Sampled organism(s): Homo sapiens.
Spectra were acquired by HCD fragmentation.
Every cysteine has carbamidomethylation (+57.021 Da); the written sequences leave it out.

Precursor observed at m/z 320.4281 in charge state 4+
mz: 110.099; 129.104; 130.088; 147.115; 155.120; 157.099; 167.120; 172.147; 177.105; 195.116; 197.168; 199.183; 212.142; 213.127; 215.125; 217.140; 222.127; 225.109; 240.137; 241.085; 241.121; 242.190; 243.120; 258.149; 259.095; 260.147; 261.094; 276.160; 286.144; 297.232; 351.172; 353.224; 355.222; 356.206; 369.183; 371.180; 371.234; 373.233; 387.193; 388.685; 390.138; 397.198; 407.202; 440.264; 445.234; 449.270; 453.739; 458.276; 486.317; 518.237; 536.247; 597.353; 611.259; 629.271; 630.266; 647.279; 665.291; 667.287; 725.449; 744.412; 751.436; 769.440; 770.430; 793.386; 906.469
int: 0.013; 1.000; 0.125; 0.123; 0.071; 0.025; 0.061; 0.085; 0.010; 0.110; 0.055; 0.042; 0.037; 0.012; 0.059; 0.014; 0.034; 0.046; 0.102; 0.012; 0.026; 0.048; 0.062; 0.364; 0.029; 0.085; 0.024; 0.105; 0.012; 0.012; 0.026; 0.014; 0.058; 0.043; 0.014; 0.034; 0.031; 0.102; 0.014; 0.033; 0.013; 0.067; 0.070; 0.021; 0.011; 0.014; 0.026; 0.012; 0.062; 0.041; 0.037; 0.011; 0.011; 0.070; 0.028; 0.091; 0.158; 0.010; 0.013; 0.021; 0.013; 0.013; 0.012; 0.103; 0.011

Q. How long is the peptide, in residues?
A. Peptide length = 10 residues.

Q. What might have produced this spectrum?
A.
1. KMILKEEMEK, 0.99

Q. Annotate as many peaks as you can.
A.
- y1-H2O, 129.10
- y1-NH3, 130.09
- y1, 147.12
- internal EE-H2O, 241.09
- internal LK, 242.19
- b2-NH3, 243.12
- y2-H2O, 258.15
- internal EE, 259.10
- b2, 260.15
- internal EM, 261.09
- y2, 276.16
- internal LKE-H2O, 353.22
- b3-H2O, 355.22
- b3-NH3, 356.21
- internal KEE-H2O, 369.18
- internal LKE, 371.23
- b3, 373.23
- internal KEE, 387.19
- y6-NH3++, 388.69
- internal EEM, 390.14
- y6++, 397.20
- y3, 407.20
- y7++, 453.74
- b4, 486.32
- y4-H2O, 518.24
- y4, 536.25
- y5-H2O, 647.28
- y5, 665.29
- b6-H2O, 725.45
- y6, 793.39
- y7, 906.47

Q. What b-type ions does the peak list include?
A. b2, b3 and b4.